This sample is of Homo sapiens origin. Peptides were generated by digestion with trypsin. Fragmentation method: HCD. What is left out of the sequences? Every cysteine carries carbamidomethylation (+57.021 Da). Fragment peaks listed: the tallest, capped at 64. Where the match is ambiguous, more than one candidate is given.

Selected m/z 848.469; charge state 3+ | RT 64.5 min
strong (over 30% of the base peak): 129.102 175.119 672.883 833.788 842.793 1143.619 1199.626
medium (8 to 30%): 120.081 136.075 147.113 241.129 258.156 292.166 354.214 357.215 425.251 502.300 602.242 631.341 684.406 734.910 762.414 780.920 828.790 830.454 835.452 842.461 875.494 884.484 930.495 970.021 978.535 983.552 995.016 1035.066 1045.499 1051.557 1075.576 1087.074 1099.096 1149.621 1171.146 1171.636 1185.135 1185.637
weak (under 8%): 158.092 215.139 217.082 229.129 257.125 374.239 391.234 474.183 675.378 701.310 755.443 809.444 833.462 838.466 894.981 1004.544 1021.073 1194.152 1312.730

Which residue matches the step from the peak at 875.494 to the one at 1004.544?
The gap comes to 129.050. The residue that fits is glutamate (E), residue mass 129.043.

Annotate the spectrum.
175.119 -> y1, 675.378 -> y6, 762.414 -> y7, 875.494 -> y8, 1004.544 -> y9, 1075.576 -> y10, 672.883 -> y12²⁺, 780.920 -> y14²⁺, 830.454 -> y15²⁺, 894.981 -> y16²⁺, 930.495 -> y17²⁺, 995.016 -> y18²⁺, 1051.557 -> y19²⁺, 1087.074 -> y20²⁺, 1143.619 -> y21²⁺, 258.156 -> b2, 684.406 -> b6, 755.443 -> b7, 884.484 -> b8, 983.552 -> b9, 1199.626 -> b11, 734.910 -> b13²⁺, 1035.066 -> b19²⁺, 1099.096 -> b20²⁺, 1149.621 -> b21²⁺, 1185.135 -> b22²⁺, 158.092 -> y1-NH3, 229.129 -> y2-NH3, 241.129 -> b2-NH3, 354.214 -> b3-NH3, 425.251 -> b4-NH3, 1171.636 -> a11, 842.461 -> precursor-H2O³⁺, 842.793 -> precursor-NH3³⁺, 217.082 -> internal SE, 1185.637 -> b22²⁺ iso1

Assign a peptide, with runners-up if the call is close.
TRLALEAEVSELRAELSSLQTAR - strong, 90%

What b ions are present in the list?
b2, b6, b7, b8, b9, b11, b13, b19, b20, b21 and b22.

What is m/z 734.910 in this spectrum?
Ion b13²⁺ is the peak at m/z 734.910: the first 13 residues (TRLALEAEVSELR), charge 2+.